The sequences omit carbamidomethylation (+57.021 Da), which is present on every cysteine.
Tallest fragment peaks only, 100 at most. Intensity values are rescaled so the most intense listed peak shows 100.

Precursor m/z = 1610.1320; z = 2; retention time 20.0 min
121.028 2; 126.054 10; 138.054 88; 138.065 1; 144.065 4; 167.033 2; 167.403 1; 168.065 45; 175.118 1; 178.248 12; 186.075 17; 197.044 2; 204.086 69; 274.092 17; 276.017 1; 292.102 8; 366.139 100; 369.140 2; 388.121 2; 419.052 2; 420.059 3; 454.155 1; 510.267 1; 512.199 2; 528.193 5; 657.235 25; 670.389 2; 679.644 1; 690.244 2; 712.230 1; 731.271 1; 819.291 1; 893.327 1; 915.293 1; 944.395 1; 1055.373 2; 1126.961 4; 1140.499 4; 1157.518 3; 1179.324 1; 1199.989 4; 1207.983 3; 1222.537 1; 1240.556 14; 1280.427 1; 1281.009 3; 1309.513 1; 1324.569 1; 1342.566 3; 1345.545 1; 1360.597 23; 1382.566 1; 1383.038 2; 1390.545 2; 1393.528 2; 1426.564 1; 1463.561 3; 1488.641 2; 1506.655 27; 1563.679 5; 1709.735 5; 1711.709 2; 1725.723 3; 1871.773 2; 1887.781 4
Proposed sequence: EEQFN(HexNAc4Hex5Fuc1NeuAc1)STFR with an M+2 precursor
Reliability: probable
Next best: none found
Modifications: an N-glycan of composition HexNAc4Hex5Fuc1NeuAc1 on N5
Chemical formula: C129H201N19O75
Calculated mass: 3216.2498 Da
Share of listed intensity explained: 81%
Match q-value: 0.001
Organism: Homo sapiens
Ion assignments:
  175.12 y1
  510.27 y4
  369.14 b3-H2O
  138.05 HexNAc fragment oxonium
  144.07 HexNAc fragment oxonium
  168.07 HexNAc-2H2O oxonium
  186.08 HexNAc-H2O oxonium
  204.09 HexNAc oxonium
  274.09 NeuAc-H2O oxonium
  292.10 NeuAc oxonium
  366.14 HexHexNAc oxonium
  512.20 HexHexNAcFuc oxonium
  528.19 Hex2HexNAc oxonium
  657.24 HexHexNAcNeuAc oxonium
  944.40 Y4^2
  1157.52 Y0
  1360.60 Y1
  1506.66 Y1+Fuc
  1563.68 Y2
  1709.74 Y2+Fuc
  1725.72 Y3
  1887.78 Y4

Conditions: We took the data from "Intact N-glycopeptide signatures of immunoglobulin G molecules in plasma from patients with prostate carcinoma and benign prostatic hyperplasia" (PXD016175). The sample material stems from Homo sapiens. Digestion enzyme: trypsin. Recorded with HCD fragmentation (instrument: Orbitrap Fusion Lumos).